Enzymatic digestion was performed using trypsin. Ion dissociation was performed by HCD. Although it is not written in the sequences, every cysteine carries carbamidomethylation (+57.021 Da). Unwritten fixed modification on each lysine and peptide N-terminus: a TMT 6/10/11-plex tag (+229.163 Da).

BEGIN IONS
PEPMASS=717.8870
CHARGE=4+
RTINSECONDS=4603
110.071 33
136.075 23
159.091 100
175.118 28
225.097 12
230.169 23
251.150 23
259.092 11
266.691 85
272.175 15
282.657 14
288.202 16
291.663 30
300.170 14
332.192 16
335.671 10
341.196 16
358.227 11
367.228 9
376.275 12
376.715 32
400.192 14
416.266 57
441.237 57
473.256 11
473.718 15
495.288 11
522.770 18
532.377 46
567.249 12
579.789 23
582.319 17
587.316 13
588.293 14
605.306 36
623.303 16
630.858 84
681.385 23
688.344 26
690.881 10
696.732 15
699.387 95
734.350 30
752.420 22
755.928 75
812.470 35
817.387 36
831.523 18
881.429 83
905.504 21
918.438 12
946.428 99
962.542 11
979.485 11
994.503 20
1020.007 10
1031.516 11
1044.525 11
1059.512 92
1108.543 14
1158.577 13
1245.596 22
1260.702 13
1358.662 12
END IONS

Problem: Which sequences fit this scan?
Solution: QDNTEELWLLHSNIDAIDKR
Assignment confidence: 99%

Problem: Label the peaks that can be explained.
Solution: 175.118 -> y1, 532.377 -> y2, 266.691 -> y2²⁺, 831.523 -> y5, 416.266 -> y5²⁺, 1260.702 -> y9, 630.858 -> y9²⁺, 699.387 -> y10²⁺, 755.928 -> y11²⁺, 812.470 -> y12²⁺, 905.504 -> y13²⁺, 358.227 -> b1, 473.256 -> b2, 688.344 -> b4, 817.387 -> b5, 946.428 -> b6, 1059.512 -> b7, 1245.596 -> b8, 1358.662 -> b9, 918.438 -> a6, 1031.516 -> a7, 225.097 -> int(HS), 251.150 -> int(LH), 259.092 -> int(EE), 272.175 -> int(LW-CO), 300.170 -> int(LW), 110.071 -> immonium H, 159.091 -> immonium W, 230.169 -> cleaved tag

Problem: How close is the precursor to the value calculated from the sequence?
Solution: The calculated m/z equals 717.8869; accordingly, the error equals +0.2 ppm.